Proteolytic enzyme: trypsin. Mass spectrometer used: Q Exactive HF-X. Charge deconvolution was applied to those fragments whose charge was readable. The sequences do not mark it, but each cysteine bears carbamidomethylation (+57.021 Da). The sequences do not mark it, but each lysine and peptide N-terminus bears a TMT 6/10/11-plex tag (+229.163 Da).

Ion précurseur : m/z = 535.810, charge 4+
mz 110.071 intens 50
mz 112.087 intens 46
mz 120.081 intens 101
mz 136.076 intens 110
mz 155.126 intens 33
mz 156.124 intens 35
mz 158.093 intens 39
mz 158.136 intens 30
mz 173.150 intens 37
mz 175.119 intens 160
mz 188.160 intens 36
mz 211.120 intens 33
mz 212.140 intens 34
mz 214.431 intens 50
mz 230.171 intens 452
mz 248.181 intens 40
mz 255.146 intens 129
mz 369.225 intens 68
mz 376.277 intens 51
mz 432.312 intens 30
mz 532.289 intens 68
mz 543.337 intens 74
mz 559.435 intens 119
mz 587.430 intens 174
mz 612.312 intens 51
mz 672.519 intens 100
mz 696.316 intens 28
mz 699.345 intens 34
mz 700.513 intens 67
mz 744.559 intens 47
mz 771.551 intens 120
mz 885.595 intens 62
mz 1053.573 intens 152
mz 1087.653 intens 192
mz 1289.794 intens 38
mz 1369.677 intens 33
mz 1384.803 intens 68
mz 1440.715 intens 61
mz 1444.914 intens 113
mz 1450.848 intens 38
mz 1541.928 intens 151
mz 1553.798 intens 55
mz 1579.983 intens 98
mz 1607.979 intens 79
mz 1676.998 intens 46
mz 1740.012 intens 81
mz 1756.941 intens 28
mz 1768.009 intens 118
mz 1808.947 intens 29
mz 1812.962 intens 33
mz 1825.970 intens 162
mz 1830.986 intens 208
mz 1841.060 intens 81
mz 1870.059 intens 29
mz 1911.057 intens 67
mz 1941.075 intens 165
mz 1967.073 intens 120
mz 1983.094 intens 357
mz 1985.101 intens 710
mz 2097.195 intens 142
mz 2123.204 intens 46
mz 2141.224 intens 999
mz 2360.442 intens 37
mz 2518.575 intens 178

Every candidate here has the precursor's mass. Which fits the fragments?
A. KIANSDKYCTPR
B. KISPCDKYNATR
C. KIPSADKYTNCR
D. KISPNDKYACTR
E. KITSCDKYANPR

It is A, KIANSDKYCTPR. Per candidate, the matched b and y ions number 14 for A, 5 for B, 5 for C, 5 for D and 5 for E.

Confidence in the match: 99%
Assigned peaks:
- y1, 175.12
- y5, 696.32
- y6, 1053.57
- y9, 1369.68
- y10, 1440.72
- y11, 1553.80
- b1, 587.43
- b2, 700.51
- b3, 771.55
- b4, 885.60
- b6, 1087.65
- b7, 1444.91
- b8, 1607.98
- b9, 1768.01
- y1-17, 158.09
- y2-17, 255.15
- a1, 559.44
- a2, 672.52
- a8, 1579.98
- a9, 1740.01
- immonium R-17, 112.09
- immonium Y, 136.08
- intact tag, 230.17